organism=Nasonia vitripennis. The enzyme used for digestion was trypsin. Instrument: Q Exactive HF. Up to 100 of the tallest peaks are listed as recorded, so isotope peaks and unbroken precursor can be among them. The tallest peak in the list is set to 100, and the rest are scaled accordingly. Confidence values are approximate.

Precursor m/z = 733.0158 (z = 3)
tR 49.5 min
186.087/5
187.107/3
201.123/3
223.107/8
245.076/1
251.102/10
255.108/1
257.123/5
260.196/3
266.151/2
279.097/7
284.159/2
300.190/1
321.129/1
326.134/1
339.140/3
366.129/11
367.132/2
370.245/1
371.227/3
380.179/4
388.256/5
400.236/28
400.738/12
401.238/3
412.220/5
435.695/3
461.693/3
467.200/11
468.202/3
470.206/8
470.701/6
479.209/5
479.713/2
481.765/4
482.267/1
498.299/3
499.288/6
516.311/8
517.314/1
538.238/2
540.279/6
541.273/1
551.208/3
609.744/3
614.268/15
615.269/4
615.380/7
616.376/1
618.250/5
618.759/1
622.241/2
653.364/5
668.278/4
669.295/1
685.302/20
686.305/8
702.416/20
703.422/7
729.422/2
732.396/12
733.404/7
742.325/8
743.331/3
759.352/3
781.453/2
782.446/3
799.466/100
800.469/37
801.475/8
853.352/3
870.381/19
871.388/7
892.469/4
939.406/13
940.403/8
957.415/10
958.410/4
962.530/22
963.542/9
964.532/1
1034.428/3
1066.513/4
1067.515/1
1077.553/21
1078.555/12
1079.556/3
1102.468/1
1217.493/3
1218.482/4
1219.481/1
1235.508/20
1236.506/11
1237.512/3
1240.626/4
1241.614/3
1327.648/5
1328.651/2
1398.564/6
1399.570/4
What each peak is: [(186.087, "int. GQ"), (187.107, "int. SV"), (223.107, "int. SY-CO"), (251.102, "int. SY"), (257.123, "int. QQ"), (260.196, "y(2)"), (266.151, "int. PSV-H2O"), (279.097, "int. YD"), (284.159, "int. PSV"), (321.129, "b(3)-H2O"), (339.140, "b(3)"), (366.129, "int. SYD"), (367.132, "int. SYD M+1"), (370.245, "y(3)-H2O"), (371.227, "y(3)-NH3"), (388.256, "y(3)"), (400.236, "y(7)^2+"), (400.738, "y(7)^2+ M+1"), (401.238, "y(7)^2+ M+2"), (412.220, "int. PSVQ"), (435.695, "b(8)^2+"), (467.200, "b(4)"), (468.202, "b(4) M+1"), (470.206, "b(9)-H2O^2+"), (470.701, "b(9)-NH3^2+"), (479.209, "b(9)^2+"), (479.713, "b(9)^2+ M+1"), (481.765, "y(8)^2+"), (482.267, "y(8)^2+ M+1"), (498.299, "y(4)-H2O"), (499.288, "y(4)-NH3"), (516.311, "y(4)"), (517.314, "y(4) M+1"), (540.279, "int. PSVQQ"), (609.744, "b(11)-NH3^2+"), (614.268, "b(5)"), (615.269, "b(5) M+1"), (615.380, "y(5)"), (618.250, "b(11)^2+"), (653.364, "int. PSVQQL"), (668.278, "b(6)-NH3"), (685.302, "b(6)"), (686.305, "b(6) M+1"), (702.416, "y(6)"), (703.422, "y(6) M+1"), (742.325, "b(7)"), (743.331, "b(7) M+1"), (781.453, "y(7)-H2O"), (782.446, "y(7)-NH3"), (799.466, "y(7)"), (800.469, "y(7) M+1"), (801.475, "y(7) M+2"), (853.352, "b(8)-NH3"), (870.381, "b(8)"), (871.388, "b(8) M+1"), (939.406, "b(9)-H2O"), (940.403, "b(9)-H2O M+1"), (957.415, "b(9)"), (958.410, "b(9) M+1"), (962.530, "y(8)"), (1077.553, "y(9)"), (1078.555, "y(9) M+1"), (1079.556, "y(9) M+2"), (1102.468, "b(10)-H2O"), (1217.493, "b(11)-H2O"), (1218.482, "b(11)-NH3"), (1219.481, "b(11)-NH3 M+1"), (1235.508, "b(11)"), (1236.506, "b(11) M+1"), (1237.512, "b(11) M+2"), (1240.626, "y(10)"), (1327.648, "y(11)"), (1328.651, "y(11) M+1"), (1398.564, "b(12)"), (1399.570, "b(12) M+1")]
Peptide: NSHQFAGQSYDYPSVQQLK [0.99]
Formula: C97H141N27O32
Calculated mass: 2196.0236 Da
Intensity explained: 89%
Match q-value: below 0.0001
Order taken from the database: N1-H3, L18-K19